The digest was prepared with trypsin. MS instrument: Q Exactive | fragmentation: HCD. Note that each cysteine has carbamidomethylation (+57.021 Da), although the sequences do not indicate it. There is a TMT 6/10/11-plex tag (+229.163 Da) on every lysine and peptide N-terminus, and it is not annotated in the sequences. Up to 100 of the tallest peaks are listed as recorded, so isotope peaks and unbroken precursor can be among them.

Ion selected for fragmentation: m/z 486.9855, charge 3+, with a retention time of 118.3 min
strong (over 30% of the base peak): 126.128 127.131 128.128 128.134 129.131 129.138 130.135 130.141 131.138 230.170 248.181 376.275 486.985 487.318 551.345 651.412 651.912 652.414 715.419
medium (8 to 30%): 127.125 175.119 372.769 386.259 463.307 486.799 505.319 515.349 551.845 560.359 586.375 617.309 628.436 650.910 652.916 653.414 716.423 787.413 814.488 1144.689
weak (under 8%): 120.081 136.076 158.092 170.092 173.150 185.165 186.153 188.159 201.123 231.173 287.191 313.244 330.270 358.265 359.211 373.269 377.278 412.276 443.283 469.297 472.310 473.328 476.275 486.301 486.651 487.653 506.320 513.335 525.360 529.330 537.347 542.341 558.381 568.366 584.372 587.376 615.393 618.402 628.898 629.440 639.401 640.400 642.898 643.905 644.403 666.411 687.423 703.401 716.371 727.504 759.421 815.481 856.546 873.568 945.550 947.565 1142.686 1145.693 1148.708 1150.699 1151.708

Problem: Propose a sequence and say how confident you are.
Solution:
* GVTVEVIRK 99%

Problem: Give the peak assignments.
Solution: 126.13 = tag reporter, 127.13 = tag reporter, 127.13 = tag reporter, 128.13 = tag reporter, 128.13 = tag reporter, 129.13 = tag reporter, 129.14 = tag reporter, 130.14 = tag reporter, 130.14 = tag reporter, 131.14 = tag reporter, 230.17 = whole tag, 231.17 = whole tag isotope, 287.19 = b1, 358.27 = a2, 372.77 = y4 2+, 373.27 = y4 2+ isotope, 376.28 = y1, 377.28 = y1 isotope, 386.26 = b2, 469.30 = b3-H2O, 486.99 = parent 3+, 487.32 = parent 3+ isotope, 487.65 = parent 3+ 2nd isotope, 515.35 = y2-NH3, 537.35 = y7 2+, 542.34 = b8 2+, 558.38 = a4, 568.37 = b4-H2O, 586.38 = b4, 587.38 = b4 isotope, 628.44 = y3-NH3, 629.44 = y3-NH3 isotope, 687.42 = a5, 715.42 = b5, 716.42 = b5 isotope, 727.50 = y4-NH3, 814.49 = b6, 856.55 = y5-NH3, 873.57 = y5

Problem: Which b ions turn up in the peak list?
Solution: b1, b2, b4, b5, b6 and b8.

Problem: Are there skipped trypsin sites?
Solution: Yes, 1: after R8.

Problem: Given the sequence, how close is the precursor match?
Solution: The computed m/z is 486.9851; the error is therefore +0.8 ppm.

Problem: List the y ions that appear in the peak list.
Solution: y1, y4, y5 and y7.